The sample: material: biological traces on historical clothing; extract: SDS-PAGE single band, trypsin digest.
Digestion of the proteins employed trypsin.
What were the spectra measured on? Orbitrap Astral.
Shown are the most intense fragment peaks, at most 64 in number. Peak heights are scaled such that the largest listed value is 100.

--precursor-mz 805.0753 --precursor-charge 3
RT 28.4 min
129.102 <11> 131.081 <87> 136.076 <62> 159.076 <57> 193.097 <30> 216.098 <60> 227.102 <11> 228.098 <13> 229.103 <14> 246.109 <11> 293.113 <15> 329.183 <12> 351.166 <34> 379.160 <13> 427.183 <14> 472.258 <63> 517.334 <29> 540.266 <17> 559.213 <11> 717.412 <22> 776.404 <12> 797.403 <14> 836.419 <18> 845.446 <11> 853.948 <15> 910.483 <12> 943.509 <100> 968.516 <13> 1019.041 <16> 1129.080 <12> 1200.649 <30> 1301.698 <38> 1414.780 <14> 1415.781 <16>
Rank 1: SAGYTNIEYLTGSLPEAELKEK (high)
Mods: none; Precursor mass error: -0.8 ppm; Intensity explained: 83%; Cleavages seen: 11 of 21; Measured neutral mass: 2412.204 Da
Annotation:
129.102 <11>(y1-H2O) 131.081 <87>(a2) 136.076 <62>(imm Y) 159.076 <57>(b2) 193.097 <30>(none) 216.098 <60>(b3) 227.102 <11>(int PE) 228.098 <13>(int TGS-H2O) 229.103 <14>(none) 246.109 <11>(int TGS) 293.113 <15>(int EY) 329.183 <12>(int TNI) 351.166 <34>(a4) 379.160 <13>(b4) 427.183 <14>(int PEAE) 472.258 <63>(y8++) 517.334 <29>(y4) 540.266 <17>(int PEAEL) 559.213 <11>(none) 717.412 <22>(y6) 776.404 <12>(none) 797.403 <14>(none) 836.419 <18>(none) 845.446 <11>(none) 853.948 <15>(y15++) 910.483 <12>(y16++) 943.509 <100>(y8) 968.516 <13>(none) 1019.041 <16>(none) 1129.080 <12>(none) 1200.649 <30>(y11) 1301.698 <38>(y12) 1414.780 <14>(y13) 1415.781 <16>(y13 isotope)